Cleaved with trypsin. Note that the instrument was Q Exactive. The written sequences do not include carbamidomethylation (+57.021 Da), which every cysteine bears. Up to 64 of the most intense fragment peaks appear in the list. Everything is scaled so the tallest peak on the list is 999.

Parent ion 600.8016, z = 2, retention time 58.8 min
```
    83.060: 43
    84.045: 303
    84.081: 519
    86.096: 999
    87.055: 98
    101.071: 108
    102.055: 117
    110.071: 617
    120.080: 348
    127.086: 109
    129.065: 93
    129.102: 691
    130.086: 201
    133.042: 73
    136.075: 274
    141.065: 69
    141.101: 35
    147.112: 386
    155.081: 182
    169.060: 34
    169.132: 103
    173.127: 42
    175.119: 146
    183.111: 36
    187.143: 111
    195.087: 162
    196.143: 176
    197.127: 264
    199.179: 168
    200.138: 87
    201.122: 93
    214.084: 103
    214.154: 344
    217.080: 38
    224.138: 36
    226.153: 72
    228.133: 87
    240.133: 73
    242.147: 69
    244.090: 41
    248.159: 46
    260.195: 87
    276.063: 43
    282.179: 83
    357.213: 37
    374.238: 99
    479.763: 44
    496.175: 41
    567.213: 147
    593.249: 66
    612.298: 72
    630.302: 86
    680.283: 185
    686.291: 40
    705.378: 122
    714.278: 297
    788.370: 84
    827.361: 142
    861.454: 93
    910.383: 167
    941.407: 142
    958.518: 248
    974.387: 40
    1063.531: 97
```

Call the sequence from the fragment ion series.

The precursor sits at m/z 600.8016 with charge 2+, so the neutral mass is 1199.589 Da.

Starting from water plus a proton (19.018), the y series reads from the C-terminus:
y1 147.112: +128.094 = K
y2 260.195: +113.083 = L/I
y3 374.238: +114.043 = N
y? 1063.531: +689.293 = an unassigned stretch
From: last y ion; to: whole peptide (MH+); difference: 137.06 = H

The b ions, taken from the N-terminus, build up from a proton (1.007):
b2 195.087: +194.080 = possibly G + H
b? 496.175: +301.088 = possibly D + W
b? 567.213: +71.038 = A
b? 714.278: +147.065 = F
b? 827.361: +113.083 = L/I
b? 941.407: +114.046 = N
From: last b ion; to: whole peptide (MH+ - H2O); difference: 241.18 = possibly K + L/I

b 195.087 plus y 1063.531 differs from the neutral mass plus two protons by 57.01 = G

From these steps alone: HG[301.088]AFLNLK. L is written for L/I.

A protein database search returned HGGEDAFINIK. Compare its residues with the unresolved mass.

GED accounts for the 301.088 gap (calc. 301.091).
Peptide mass: 1199.593 Da (calculated).

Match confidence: 99%
Explained peaks:
147.112 y1
260.195 y2
374.238 y3
1063.531 y10
195.087 b2
496.175 b5
567.213 b6
714.278 b7
827.361 b8
941.407 b9
129.102 y1-H2O
130.086 y1-NH3
357.213 y3-NH3
244.090 int. GGE
84.045 imm(E-H2O)
84.081 imm(K-NH3)
86.096 imm(L/I)
87.055 imm(N)
102.055 imm(E)
110.071 imm(H)
120.080 imm(F)